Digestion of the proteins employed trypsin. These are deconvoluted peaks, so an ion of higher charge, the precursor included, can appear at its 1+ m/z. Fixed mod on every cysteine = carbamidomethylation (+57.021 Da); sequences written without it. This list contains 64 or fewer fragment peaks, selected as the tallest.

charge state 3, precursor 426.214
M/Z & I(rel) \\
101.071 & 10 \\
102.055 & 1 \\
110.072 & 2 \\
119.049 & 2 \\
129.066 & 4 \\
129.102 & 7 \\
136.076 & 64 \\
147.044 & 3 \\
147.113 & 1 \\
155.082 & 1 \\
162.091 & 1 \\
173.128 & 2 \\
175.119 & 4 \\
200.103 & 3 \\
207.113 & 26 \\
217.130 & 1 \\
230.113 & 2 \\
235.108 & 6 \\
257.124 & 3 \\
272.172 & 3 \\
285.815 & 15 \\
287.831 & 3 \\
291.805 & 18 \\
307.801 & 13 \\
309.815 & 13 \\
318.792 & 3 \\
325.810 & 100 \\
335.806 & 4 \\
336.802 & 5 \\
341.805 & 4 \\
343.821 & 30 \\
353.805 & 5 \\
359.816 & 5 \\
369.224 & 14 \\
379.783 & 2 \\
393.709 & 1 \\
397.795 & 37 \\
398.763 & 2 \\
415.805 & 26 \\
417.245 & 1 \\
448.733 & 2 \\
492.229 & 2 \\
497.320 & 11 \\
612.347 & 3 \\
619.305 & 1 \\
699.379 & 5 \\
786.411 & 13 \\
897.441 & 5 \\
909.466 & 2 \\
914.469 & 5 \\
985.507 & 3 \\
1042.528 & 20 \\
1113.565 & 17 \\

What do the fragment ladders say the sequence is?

Charge 3+ and m/z 426.214 put the neutral mass of the precursor at 1275.620 Da.

The y ladder begins at 19.018 (water plus a proton) and is read from the C-terminus:
y1 175.119: +156.101 = R
y2 272.172: +97.053 = P
y3 369.224: +97.052 = P
y4 497.320: +128.096 = K
y5 612.347: +115.027 = D
y6 699.379: +87.032 = S
y7 786.411: +87.032 = S
y8 914.469: +128.058 = Q
y9 985.507: +71.038 = A
y10 1042.528: +57.021 = G
y11 1113.565: +71.037 = A
From the last y ion to the intact peptide (MH+): 163.06 = Y

Record: peptide YAGAQSSDKPPR, matched; mass 1275.621 Da, calculated.

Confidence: 99%
Peak labels: 101.071 -> Imm-Q | 136.076 -> Imm-Y | 175.119 -> y1 | 200.103 -> internal AGA | 207.113 -> a2 | 235.108 -> b2 | 257.124 -> internal GAQ | 272.172 -> y2 | 369.224 -> y3 | 393.709 -> y7++ | 448.733 -> y8-H2O++ | 497.320 -> y4 | 612.347 -> y5 | 699.379 -> y6 | 786.411 -> y7 | 897.441 -> y8-NH3 | 914.469 -> y8 | 985.507 -> y9 | 1042.528 -> y10 | 1113.565 -> y11